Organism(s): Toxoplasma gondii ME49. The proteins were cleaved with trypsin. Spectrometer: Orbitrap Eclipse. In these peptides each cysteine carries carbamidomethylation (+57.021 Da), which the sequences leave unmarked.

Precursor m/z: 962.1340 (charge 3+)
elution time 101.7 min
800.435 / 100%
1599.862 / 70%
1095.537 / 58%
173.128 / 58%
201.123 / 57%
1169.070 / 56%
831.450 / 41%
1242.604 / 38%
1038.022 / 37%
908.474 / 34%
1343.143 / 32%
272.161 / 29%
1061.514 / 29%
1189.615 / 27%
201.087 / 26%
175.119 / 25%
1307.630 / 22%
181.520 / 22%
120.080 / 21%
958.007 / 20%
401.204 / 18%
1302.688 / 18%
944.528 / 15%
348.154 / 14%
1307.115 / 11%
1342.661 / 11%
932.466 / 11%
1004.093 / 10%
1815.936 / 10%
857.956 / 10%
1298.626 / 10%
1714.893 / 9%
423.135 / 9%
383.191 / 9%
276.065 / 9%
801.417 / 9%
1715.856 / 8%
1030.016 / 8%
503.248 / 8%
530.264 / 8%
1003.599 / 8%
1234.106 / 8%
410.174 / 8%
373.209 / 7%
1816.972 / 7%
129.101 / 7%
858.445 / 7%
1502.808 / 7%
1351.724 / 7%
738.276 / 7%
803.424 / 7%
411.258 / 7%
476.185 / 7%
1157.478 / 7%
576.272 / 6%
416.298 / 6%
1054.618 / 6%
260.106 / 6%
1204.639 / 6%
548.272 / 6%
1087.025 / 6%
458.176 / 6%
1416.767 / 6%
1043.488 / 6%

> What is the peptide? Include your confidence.
SLAEFFDCVTDPSLLKEEEEELKR (near certain, 99%)

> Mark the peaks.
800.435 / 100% y13²⁺
1599.862 / 70% y13
1095.537 / 58% y18²⁺
173.128 / 58% a2
201.123 / 57% b2
1169.070 / 56% y19²⁺
831.450 / 41% ?
1242.604 / 38% y20²⁺
1038.022 / 37% y17²⁺
908.474 / 34% y15²⁺
1343.143 / 32% ?
272.161 / 29% b3
1061.514 / 29% y8
1189.615 / 27% y9
201.087 / 26% int(AE)
175.119 / 25% y1
1307.630 / 22% ?
181.520 / 22% ?
120.080 / 21% imm F
958.007 / 20% y16²⁺
401.204 / 18% b4
1302.688 / 18% y10
944.528 / 15% ?
348.154 / 14% int(AEF)
1307.115 / 11% y21²⁺
1342.661 / 11% ?
932.466 / 11% y7
1004.093 / 10% ?
1815.936 / 10% y15
857.956 / 10% y14²⁺
1298.626 / 10% ?
1714.893 / 9% y14
423.135 / 9% int(FDC)
383.191 / 9% b4-H2O
276.065 / 9% int(DC)
801.417 / 9% ?
1715.856 / 8% ?
1030.016 / 8% ?
503.248 / 8% ?
530.264 / 8% b5-H2O
1003.599 / 8% ?
1234.106 / 8% ?
410.174 / 8% int(FFD)
373.209 / 7% a4
1816.972 / 7% ?
129.101 / 7% ?
858.445 / 7% ?
1502.808 / 7% y12
1351.724 / 7% ?
738.276 / 7% ?
803.424 / 7% y6
411.258 / 7% int(PSLL)
476.185 / 7% int(DCVT)
1157.478 / 7% ?
576.272 / 6% ?
416.298 / 6% y3
1054.618 / 6% ?
260.106 / 6% int(CV)
1204.639 / 6% ?
548.272 / 6% b5
1087.025 / 6% y18-NH3²⁺
458.176 / 6% ?
1416.767 / 6% ?
1043.488 / 6% ?

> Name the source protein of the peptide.
Kinesin heavy chain, putative (TGME49_273560, A0A125YU28), residues 169 to 192.